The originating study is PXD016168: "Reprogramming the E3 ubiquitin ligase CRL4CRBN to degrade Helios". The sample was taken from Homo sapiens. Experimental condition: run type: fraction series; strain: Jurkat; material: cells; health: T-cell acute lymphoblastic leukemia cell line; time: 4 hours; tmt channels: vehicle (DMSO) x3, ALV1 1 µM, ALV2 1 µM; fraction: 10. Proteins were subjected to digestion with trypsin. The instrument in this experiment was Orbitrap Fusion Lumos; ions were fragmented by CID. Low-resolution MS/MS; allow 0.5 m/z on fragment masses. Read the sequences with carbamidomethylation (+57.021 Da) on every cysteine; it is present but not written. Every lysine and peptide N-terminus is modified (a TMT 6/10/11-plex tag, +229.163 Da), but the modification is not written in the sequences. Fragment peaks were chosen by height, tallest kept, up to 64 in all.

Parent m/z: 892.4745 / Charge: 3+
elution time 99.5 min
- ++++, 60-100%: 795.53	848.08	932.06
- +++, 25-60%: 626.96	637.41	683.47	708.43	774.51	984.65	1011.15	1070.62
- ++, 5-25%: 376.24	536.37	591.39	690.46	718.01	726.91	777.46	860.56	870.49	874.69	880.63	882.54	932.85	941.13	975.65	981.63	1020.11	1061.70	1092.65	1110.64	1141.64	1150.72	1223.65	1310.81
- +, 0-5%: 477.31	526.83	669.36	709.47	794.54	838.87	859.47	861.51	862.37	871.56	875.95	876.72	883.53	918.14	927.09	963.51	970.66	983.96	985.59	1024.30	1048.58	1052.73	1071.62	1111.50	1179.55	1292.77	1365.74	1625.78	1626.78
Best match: ATNTQHAVEAISLESVSATCK - 99%
Chemical formula: C107[13C]8H193N29[15N]2O39S
Theoretical neutral mass: 2674.4002 Da
Error: +0.6 ppm
Matched intensity: 89%
Backbone bonds with an ion: 14 of 20
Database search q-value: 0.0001
Measured neutral mass: 2674.402 Da
Stretches of unproven order: A1-H6, S15-V16
Peak labels: 932.06 is b_16-H2O++, 795.53 is y_5+, 848.08 is b_14++, 1011.15 is b_18-H2O++, 984.65 is b_17++, 1070.62 is b_19++, 637.41 is y_3+, 774.51 is b_13-H2O++, 626.96 is b_10++, 708.43 is y_4+, 683.47 is b_11++, 536.37 is y_2+, 975.65 is b_17-H2O++, 1150.72 is b_20++, 718.01 is b_12-H2O++, 981.63 is y_7+, 1110.64 is y_8+, 777.46 is y_5-H2O+, 1020.11 is b_18++, 882.54 is b_6+, 941.13 is b_16++, 726.91 is b_12++, 1310.81 is y_10+, 591.39 is b_9++, 1061.70 is b_19-H2O++, 376.24 is y_1+, 690.46 is y_4-H2O+, 1141.64 is b_20-H2O++, 1223.65 is y_9+, 1092.65 is y_8-H2O+, 883.53 is b_6+ isotope, 526.83 is b_8++, 1292.77 is y_10-H2O+, 477.31 is b_7++, 709.47 is y_4+ isotope, 1052.73 is b_8+, 963.51 is y_7-H2O+, 1111.50 is y_8+ isotope, 1365.74 is b_11+